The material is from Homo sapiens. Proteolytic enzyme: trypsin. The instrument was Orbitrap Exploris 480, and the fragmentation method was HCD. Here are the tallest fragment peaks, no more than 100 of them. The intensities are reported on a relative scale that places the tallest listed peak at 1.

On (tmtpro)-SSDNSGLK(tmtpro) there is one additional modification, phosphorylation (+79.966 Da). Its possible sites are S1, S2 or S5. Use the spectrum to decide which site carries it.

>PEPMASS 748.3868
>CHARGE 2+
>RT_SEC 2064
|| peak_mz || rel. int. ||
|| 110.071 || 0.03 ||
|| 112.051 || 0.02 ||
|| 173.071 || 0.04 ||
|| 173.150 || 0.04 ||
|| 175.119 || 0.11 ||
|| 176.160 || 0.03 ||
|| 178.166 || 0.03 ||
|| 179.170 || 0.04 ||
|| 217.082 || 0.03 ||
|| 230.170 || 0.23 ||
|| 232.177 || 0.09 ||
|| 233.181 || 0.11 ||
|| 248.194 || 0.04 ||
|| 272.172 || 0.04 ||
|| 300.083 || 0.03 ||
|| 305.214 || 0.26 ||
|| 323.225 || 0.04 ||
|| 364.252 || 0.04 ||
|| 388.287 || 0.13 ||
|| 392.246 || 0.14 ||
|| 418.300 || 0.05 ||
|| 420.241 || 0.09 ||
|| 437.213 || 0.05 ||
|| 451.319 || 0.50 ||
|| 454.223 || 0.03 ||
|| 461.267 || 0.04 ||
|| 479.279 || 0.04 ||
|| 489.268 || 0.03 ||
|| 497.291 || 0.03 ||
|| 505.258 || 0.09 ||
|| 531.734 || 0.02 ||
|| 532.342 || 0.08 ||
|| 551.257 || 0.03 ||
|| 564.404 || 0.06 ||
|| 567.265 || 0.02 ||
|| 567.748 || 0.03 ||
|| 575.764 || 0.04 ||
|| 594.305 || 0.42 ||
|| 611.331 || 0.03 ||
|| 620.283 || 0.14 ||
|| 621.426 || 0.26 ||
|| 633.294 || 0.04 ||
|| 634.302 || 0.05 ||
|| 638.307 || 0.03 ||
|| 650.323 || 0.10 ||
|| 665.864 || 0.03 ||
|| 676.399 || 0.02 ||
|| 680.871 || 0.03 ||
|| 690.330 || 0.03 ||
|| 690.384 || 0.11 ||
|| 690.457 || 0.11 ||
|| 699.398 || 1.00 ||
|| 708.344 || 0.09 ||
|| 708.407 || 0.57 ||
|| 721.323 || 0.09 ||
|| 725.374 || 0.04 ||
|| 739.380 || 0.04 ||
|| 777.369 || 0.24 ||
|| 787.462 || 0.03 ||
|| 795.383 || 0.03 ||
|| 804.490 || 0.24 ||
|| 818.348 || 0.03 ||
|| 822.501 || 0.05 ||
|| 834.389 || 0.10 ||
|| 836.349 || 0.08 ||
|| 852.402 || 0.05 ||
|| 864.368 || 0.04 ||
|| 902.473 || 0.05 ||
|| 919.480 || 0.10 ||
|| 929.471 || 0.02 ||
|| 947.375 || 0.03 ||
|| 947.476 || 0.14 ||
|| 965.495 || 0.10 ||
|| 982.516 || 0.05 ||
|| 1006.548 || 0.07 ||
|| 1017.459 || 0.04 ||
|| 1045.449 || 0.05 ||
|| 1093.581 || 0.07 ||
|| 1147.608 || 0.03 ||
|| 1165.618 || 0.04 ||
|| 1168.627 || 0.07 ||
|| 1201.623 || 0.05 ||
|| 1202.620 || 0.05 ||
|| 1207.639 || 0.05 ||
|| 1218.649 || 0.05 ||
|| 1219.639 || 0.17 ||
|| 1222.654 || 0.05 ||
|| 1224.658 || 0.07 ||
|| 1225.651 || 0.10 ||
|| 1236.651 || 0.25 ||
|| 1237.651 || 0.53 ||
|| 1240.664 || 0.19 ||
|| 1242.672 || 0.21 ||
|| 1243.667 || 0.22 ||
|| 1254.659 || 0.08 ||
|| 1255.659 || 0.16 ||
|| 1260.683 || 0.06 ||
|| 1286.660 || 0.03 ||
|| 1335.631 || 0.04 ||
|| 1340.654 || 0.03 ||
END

The site of modification is S5; the peptide is (tmtpro)-SSDNS(ph)GLK(tmtpro). The observation of b3 at 594.305, b4 at 708.344 and y5 at 902.473 is consistent with S5 and inconsistent with S2. It is S5, and not S1, that fits b1 at 392.246, b3 at 594.305 and b4 at 708.344.

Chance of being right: 0.99
Ion assignments:
  305.214 tag ion
  364.252 a1
  392.246 b1
  451.319 y1
  461.267 b2-H2O
  479.279 b2
  564.404 y2
  594.305 b3
  621.426 y3
  699.398 precursor-H3PO4(2+)
  708.344 b4
  739.380 precursor-H2O(2+)
  777.369 b5-H3PO4
  804.490 y5-H3PO4
  834.389 b6-H3PO4
  902.473 y5
  947.476 b7-H3PO4
  1006.548 y7-H3PO4
  1017.459 a7
  1045.449 b7